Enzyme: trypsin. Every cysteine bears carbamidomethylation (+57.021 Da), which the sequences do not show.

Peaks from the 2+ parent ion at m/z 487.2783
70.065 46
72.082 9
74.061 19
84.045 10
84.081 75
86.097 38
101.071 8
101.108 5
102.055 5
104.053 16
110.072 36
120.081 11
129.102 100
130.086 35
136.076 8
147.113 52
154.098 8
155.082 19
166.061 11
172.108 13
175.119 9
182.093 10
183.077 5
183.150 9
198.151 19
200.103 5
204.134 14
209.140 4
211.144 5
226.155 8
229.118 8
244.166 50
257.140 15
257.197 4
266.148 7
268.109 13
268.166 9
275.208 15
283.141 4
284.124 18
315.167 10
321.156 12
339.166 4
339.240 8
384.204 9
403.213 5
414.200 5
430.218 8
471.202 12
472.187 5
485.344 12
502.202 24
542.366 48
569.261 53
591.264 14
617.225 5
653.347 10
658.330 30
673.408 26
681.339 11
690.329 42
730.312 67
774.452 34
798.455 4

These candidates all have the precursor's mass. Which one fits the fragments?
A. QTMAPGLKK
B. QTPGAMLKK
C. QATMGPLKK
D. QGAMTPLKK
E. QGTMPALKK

Candidate C.

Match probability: 0.99
Peak annotations: {"147.113": "y1", "275.208": "y2", "485.344": "y4", "542.366": "y5", "673.408": "y6", "774.452": "y7", "200.103": "b2", "129.102": "y1-H2O", "130.086": "y1-NH3", "257.197": "y2-H2O", "182.093": "b2-H2O", "183.077": "b2-NH3", "283.141": "b3-H2O", "284.124": "b3-NH3", "471.202": "b5-H2O", "472.187": "b5-NH3", "681.339": "b7-H2O", "101.071": "a1", "172.108": "a2", "268.166": "GPL internal", "339.240": "PLK internal", "70.065": "imm. P", "74.061": "imm. T", "84.045": "imm. Q-NH3", "84.081": "imm. K-NH3", "86.097": "imm. L/I", "101.108": "imm. K", "104.053": "imm. M"}